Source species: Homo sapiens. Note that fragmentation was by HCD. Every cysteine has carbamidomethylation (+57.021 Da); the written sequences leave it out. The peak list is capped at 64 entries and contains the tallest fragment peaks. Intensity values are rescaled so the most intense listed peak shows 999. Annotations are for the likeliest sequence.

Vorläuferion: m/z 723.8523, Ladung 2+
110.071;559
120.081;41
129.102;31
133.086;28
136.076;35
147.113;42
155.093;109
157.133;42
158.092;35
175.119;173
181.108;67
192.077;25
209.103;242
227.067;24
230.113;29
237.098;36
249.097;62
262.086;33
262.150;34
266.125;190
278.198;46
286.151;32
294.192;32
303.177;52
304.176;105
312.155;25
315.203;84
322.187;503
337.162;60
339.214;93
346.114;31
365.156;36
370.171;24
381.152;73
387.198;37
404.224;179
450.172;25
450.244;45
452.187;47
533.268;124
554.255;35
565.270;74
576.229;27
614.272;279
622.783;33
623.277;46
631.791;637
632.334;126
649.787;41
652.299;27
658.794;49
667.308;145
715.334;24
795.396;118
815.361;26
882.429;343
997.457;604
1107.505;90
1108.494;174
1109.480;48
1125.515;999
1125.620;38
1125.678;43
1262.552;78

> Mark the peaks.
175.12 = y1 +R, 303.18 = y2 +Q, 404.22 = y3 +T, 533.27 = y4 +E, 632.33 = y5 +V, 795.40 = y6 +Y, 882.43 = y7 +S, 997.46 = y8 +D, 1125.52 = y9 +Q, 631.79 = y10++ +H, 667.31 = y11++ +A, 322.19 = b3 +IAH, 450.24 = b4 +Q, 565.27 = b5 +D, 652.30 = b6 +S, 815.36 = b7 +Y, 158.09 = y1-NH3, 286.15 = y2-NH3, 387.20 = y3-NH3, 1107.51 = y9-H2O, 1108.49 = y9-NH3, 554.26 = y9-H2O++, 622.78 = y10-H2O++, 623.28 = y10-NH3++, 658.79 = y11-NH3++, 304.18 = b3-H2O, 157.13 = a2, 294.19 = a3, 715.33 = parent-NH3++, 181.11 = int. AH-CO, 209.10 = int. AH, 230.11 = int. TQ, 266.13 = int. HQ, 337.16 = int. AHQ, 381.15 = int. HQD, 452.19 = int. AHQD, 110.07 = imm H, 136.08 = imm Y

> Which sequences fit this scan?
* IAHQDSYVETQR (99%)

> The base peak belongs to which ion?
It is y9 at m/z 1125.515: the last 9 residues (QDSYVETQR), charge 1+.

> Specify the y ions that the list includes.
y1, y2, y3, y4, y5, y6, y7, y8, y9, y10 and y11.

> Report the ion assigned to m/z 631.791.
Peak at m/z 631.791, assigned y10++: the last 10 residues (HQDSYVETQR), charge 2+.